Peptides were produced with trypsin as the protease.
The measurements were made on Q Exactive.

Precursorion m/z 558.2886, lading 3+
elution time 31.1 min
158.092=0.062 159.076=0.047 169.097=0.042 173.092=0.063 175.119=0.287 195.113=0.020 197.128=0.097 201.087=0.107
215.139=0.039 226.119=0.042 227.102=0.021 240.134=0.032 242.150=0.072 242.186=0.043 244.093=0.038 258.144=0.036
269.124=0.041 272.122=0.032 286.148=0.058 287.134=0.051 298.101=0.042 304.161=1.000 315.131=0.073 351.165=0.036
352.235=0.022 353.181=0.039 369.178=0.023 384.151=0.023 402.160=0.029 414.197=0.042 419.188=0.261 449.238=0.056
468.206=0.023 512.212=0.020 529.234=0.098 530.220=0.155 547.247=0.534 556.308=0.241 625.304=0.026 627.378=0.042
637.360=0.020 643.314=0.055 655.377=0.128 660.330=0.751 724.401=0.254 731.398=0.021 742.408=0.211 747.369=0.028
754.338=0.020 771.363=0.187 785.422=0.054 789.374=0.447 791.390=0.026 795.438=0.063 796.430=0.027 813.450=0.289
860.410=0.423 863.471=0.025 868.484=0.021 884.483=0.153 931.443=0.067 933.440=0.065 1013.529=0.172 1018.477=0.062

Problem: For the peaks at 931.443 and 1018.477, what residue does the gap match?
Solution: Subtraction gives 87.034, which matches the residue mass of serine (S) (87.032).

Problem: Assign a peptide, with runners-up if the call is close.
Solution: KLQGEVSAAELQDER
Estimated confidence: 0.99

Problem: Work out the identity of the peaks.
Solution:
y1-NH3: 158.092
internal-SA: 159.076
internal-AE-CO: 173.092
y1: 175.119
internal-AE: 201.087
internal-VSA-H2O: 240.134
internal-LQ: 242.150
b2: 242.186
internal-QD: 244.093
internal-VSA: 258.144
internal-AAE: 272.122
y2-H2O: 286.148
y2-NH3: 287.134
y2: 304.161
internal-QGE: 315.131
b3-H2O: 352.235
y3-NH3: 402.160
internal-QGEV: 414.197
y3: 419.188
y4-H2O: 529.234
y4-NH3: 530.220
y4: 547.247
b5: 556.308
a6: 627.378
b6-H2O: 637.360
b6: 655.377
y5: 660.330
b7-H2O: 724.401
b7: 742.408
y6-H2O: 771.363
y6: 789.374
b8-H2O: 795.438
b8: 813.450
y7: 860.410
b9: 884.483
y8: 931.443
b10: 1013.529
y9: 1018.477

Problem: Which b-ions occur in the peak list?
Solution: b2, b5, b6, b7, b8, b9 and b10.

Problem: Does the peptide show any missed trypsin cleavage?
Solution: 1: after K1.

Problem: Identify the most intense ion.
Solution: The ion y2 gives the peak at m/z 304.161; it corresponds to the last 2 residues (ER), charge 1+.

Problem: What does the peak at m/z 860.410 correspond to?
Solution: What appears at m/z 860.410 is y7, namely the last 7 residues (AELQDER), charge 1+.